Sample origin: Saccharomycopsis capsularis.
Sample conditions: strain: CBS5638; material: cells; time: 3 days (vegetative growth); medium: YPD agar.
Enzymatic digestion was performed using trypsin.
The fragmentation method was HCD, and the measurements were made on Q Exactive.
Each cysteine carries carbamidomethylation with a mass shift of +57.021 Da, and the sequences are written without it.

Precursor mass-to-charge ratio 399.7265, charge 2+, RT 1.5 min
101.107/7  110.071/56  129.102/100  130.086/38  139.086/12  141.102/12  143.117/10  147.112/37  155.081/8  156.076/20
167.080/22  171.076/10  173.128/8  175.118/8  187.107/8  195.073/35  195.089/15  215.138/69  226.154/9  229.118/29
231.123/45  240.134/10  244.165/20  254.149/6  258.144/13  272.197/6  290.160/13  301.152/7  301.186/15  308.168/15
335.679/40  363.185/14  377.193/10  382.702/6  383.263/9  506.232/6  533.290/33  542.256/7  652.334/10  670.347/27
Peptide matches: {"KHGLSEK": "95%"}
PTMs: none
Molecular formula: C34H59N11O11
Calculated monoisotopic mass: 797.4396 Da
Precursor error: -1.4 ppm
Matched intensity: 47%
Bond coverage: 4 of 6
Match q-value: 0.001
From protein: Uncharacterized protein (DASC09_030020, A0AAV5QMB5)
Residues whose order the peaks leave open: G3-L4, S5-E6
Assignments: a_1 = 101.107, Imm-H = 110.071, y_1-18 = 129.102, y_1-17 = 130.086, y_1 = 147.112, y_2-18 = 258.144, int. HGL = 308.168, y_6^2 = 335.679, y_3 = 363.185, y_5 = 533.290, b_6 = 652.334, y_6 = 670.347